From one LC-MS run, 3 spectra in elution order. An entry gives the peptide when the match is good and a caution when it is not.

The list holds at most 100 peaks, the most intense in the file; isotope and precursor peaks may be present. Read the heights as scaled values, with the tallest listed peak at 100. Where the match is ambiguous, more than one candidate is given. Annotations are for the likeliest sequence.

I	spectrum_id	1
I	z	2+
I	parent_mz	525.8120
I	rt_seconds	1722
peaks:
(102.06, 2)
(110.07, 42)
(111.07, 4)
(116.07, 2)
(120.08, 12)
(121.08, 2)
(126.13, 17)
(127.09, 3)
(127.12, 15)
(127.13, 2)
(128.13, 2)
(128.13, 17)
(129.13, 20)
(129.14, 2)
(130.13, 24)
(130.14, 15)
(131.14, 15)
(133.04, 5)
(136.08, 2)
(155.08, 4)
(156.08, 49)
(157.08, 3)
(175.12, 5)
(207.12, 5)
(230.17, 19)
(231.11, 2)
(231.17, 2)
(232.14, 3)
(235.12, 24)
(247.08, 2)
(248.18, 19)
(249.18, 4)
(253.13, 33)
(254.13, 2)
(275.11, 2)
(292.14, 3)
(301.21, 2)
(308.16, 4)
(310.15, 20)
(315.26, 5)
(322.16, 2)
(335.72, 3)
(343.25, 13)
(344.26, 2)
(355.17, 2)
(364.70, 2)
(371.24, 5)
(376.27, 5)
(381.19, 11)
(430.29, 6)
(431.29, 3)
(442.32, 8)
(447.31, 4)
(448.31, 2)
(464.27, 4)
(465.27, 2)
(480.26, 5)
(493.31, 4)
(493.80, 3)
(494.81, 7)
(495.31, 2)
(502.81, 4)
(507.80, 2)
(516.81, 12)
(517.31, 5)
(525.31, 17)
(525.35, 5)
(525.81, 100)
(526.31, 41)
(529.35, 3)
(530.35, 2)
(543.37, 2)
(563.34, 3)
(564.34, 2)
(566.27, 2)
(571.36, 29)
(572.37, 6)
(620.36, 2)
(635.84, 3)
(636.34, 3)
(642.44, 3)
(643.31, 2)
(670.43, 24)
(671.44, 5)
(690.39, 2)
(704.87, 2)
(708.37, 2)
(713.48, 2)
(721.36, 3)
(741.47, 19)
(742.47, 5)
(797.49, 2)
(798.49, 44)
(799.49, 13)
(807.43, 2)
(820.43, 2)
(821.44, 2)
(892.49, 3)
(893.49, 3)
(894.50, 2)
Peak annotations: nothing assigned
Leading candidate: unassigned

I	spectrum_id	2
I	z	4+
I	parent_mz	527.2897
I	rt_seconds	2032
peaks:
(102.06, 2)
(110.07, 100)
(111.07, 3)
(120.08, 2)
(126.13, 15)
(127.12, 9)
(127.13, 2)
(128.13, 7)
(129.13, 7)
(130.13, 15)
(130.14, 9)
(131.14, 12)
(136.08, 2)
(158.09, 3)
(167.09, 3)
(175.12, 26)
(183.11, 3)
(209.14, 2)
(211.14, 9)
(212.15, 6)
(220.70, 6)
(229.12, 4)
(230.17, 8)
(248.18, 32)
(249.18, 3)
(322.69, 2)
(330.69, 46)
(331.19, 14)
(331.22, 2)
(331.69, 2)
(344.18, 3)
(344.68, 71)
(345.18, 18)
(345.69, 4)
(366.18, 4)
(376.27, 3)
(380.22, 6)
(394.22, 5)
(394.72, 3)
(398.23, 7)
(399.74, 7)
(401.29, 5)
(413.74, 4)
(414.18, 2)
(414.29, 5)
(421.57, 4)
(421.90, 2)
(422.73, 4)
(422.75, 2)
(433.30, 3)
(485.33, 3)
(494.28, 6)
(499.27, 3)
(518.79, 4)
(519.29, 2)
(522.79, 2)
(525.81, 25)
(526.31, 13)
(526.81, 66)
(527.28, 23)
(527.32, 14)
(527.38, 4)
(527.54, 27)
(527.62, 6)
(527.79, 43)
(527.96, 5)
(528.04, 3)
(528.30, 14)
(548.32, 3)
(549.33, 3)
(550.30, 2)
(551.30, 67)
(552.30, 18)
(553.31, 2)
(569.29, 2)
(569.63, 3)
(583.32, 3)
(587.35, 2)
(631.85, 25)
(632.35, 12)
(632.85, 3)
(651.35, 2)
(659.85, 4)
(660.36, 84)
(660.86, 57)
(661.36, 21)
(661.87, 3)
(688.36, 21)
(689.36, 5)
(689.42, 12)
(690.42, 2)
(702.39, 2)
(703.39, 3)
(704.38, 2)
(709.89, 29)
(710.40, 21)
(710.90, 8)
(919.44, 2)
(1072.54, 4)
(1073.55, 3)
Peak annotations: nothing assigned
Leading candidate: unassigned

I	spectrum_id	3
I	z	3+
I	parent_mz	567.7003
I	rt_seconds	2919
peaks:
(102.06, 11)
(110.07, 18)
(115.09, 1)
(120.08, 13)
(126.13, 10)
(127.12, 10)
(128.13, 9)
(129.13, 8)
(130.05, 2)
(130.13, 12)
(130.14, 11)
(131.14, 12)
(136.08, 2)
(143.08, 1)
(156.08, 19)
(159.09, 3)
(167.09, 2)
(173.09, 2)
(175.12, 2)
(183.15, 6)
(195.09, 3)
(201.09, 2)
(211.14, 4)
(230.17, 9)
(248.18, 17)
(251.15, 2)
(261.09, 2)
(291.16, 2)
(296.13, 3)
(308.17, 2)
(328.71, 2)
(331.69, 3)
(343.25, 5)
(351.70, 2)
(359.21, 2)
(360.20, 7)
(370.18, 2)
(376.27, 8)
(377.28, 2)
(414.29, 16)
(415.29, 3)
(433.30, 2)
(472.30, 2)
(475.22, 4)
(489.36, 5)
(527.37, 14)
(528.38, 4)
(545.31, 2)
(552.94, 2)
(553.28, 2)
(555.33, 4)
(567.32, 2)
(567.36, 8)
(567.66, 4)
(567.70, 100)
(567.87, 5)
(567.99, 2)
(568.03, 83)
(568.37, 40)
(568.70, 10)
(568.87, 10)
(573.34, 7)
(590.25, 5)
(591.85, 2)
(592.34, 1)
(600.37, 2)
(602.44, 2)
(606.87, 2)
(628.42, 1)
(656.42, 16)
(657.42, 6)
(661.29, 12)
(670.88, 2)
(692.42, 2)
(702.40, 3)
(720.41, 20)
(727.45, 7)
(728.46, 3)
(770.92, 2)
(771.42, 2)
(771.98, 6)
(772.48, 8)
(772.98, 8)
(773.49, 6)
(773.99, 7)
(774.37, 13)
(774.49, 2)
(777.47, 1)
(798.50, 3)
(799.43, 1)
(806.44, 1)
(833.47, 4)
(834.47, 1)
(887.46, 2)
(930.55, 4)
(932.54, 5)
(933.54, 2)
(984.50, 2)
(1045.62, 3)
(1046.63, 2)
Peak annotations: 102.06 imm. E, 120.08 imm. F, 126.13 reporter ion, 127.12 reporter ion, 128.13 reporter ion, 129.13 reporter ion, 130.13 reporter ion, 130.14 reporter ion, 131.14 reporter ion, 230.17 tag ion, 331.69 b3(2+), 359.21 b1, 376.27 y1, 377.28 y1+i, 489.36 y2, 567.70 prec(3+), 568.03 prec(3+)+i, 568.37 prec(3+)+2i, 568.70 prec(3+)+3i, 602.44 y3, 606.87 b9(2+), 799.43 b5-NH3
Leading candidate: [+229.1629]-EFRPGLGLLLK[+229.1629]
Conf.: low
Close rivals: none
Probably mixed in: [+229.1629]-EITFPIIADDQGR/3 at m/z 568.64, with 175.12 y1, 360.20 y3, 472.30 b2, 475.22 y4, 573.34 b3, 590.25 y5, 661.29 y6, 720.41 b4, 774.37 y7, 887.46 y8, 930.55 b6, 984.50 y9

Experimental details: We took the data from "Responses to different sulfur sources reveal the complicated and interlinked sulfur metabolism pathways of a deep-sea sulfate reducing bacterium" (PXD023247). Sample: Oceanidesulfovibrio marinus. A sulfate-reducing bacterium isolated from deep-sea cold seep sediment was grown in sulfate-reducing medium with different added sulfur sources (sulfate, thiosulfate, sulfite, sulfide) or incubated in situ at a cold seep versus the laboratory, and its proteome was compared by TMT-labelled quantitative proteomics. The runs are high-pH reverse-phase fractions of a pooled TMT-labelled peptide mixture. Digestion: trypsin. Spectra from Q Exactive Plus, fragmentation method HCD.